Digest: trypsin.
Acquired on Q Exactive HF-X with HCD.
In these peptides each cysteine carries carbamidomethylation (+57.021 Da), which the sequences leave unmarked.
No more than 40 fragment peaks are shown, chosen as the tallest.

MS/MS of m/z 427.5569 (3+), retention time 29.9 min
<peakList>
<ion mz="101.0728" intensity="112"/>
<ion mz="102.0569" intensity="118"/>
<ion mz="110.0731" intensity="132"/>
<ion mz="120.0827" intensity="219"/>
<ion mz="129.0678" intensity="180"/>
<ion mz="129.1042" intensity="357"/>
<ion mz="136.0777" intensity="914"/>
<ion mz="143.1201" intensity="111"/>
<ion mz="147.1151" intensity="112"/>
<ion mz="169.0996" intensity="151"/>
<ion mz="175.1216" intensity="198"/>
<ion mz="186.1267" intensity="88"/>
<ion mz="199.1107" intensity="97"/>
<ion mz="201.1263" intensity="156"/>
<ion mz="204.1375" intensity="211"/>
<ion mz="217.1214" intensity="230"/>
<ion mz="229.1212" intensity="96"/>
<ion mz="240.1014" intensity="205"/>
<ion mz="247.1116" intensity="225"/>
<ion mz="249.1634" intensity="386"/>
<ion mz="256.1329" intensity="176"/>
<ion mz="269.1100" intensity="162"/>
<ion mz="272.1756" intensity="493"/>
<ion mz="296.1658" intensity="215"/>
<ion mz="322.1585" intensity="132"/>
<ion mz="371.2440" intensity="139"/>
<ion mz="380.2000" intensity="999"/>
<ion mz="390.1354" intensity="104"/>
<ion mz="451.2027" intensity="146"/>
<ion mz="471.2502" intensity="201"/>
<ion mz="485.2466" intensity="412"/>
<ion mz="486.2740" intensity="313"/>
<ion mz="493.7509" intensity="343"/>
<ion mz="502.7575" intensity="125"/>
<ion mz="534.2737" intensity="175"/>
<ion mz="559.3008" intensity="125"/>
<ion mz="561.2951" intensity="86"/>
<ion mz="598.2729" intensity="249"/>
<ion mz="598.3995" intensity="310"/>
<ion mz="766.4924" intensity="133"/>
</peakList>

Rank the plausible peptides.
YIEEGKDLEGK
Chance of being right: 99%

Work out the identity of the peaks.
  102.0569 E immonium
  129.1042 y1-H2O
  136.0777 Y immonium
  147.1151 y1
  186.1267 y2-H2O
  204.1375 y2
  249.1634 a2
  493.7509 y9-H2O 2+
  502.7575 y9 2+
  559.3008 y10 2+
  561.2951 y5

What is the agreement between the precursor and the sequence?
The calculated m/z is 427.5505, so the error is +15.0 ppm.

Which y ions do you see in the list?
y1, y2, y5, y9 and y10.

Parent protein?
Class II fructose-bisphosphate aldolase (RAK27_14945, A0AAW9KCY8, Carnobacterium maltaromaticum), residues 246 to 256 (other genes whose proteins hold it: 1).

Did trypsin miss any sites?
Missed sites: 1, after K6.